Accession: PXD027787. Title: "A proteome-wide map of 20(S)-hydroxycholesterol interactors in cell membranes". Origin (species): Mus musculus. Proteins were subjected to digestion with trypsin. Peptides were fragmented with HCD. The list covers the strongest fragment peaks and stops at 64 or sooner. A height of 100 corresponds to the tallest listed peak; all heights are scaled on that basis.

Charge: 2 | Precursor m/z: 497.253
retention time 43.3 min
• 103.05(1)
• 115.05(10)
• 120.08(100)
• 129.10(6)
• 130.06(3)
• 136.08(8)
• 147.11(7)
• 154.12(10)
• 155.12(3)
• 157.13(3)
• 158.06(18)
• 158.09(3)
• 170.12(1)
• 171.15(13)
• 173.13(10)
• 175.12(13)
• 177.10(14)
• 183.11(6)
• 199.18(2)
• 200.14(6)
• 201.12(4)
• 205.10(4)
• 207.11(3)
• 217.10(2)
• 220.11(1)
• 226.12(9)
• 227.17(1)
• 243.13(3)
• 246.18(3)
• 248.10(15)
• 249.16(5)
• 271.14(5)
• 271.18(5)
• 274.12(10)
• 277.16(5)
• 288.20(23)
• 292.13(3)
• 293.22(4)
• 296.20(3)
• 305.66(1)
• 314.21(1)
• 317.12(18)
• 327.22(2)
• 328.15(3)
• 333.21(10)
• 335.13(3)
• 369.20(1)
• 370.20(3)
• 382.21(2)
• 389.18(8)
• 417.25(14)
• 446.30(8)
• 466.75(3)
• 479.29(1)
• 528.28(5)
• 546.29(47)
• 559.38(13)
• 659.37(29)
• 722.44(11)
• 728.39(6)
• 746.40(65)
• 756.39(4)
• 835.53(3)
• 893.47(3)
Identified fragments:
175.12  y1
288.20  y2
417.25  y3
546.29  y4
659.37  y5
746.40  y6
893.47  y7
248.10  b2
335.13  b3
158.09  y1-NH3
271.18  y2-NH3
528.28  y4-H2O
728.39  y6-H2O
317.12  b3-H2O
220.11  a2
173.13  int SL-CO
183.11  int SL-H2O
201.12  int SL
243.13  int LE
120.08  imm. F
What it could be: {"[+43.0058]-GFSLEELR": "fairly confident"}
Molecular formula: C43H68N12O15
Theoretical neutral mass: 992.4927 Da
Bond coverage: 7 of 7
Species: Mus musculus
Order not fixed by the main ion series: none